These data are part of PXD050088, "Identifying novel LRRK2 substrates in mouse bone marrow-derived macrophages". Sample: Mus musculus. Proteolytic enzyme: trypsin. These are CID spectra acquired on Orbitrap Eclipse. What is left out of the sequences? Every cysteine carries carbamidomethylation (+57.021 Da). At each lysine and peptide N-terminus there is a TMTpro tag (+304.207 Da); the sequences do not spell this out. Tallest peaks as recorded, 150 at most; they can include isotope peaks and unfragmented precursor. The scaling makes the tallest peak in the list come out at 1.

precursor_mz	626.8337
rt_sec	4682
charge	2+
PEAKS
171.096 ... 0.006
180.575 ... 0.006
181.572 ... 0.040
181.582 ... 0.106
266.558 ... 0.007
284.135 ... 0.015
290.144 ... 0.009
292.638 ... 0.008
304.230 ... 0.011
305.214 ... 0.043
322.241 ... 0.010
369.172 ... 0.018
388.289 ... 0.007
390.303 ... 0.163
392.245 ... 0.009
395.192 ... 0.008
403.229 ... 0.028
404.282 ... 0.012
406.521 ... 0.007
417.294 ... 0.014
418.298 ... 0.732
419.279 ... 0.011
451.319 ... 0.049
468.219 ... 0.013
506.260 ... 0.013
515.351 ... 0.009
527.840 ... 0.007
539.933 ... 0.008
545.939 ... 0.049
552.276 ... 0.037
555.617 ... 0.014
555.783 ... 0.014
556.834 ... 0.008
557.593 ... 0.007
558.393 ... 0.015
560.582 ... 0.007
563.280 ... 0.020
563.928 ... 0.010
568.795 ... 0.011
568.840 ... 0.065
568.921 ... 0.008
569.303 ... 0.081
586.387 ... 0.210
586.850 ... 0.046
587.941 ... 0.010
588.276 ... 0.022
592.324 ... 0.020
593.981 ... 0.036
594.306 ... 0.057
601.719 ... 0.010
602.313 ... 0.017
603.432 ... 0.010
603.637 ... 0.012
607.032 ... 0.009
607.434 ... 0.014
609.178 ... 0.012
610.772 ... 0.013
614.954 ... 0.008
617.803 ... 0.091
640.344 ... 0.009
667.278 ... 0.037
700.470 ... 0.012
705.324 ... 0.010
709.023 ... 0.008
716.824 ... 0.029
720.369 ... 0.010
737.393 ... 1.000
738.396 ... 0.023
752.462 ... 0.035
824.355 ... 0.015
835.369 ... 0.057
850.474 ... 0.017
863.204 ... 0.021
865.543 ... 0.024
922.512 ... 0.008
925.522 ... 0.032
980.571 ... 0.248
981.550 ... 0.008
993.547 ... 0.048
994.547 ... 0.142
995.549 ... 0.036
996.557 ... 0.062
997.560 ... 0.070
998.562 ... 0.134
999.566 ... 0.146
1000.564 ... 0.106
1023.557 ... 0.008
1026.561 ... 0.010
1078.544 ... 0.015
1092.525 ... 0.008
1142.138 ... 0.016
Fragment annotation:
290.14 → y2 +DR
403.23 → y3 +I
667.28 → y5 +PS(ph)
835.37 → y7 +PA
418.30 → b1 +L
515.35 → b2 +P
586.39 → b3 +A
1078.54 → b7
569.30 → y5-98
640.34 → y6-98
737.39 → y7-98
752.46 → b5-98
865.54 → b6-98
980.57 → b7-98
390.30 → a1
558.39 → a3
305.21 → cleaved tag
738.40 → y7-98+i
Possible peptides:
1. LPAPS(ph)IDR | 98%
PTMs: phosphorylation on S5 | Chemical formula: C46[13C]7H91N12[15N]2O18P | Backbone bonds with an ion: 6 of 7 | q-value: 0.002 | Precursor neutral mass: 1251.653 Da | Stretches of unproven order: P4-S5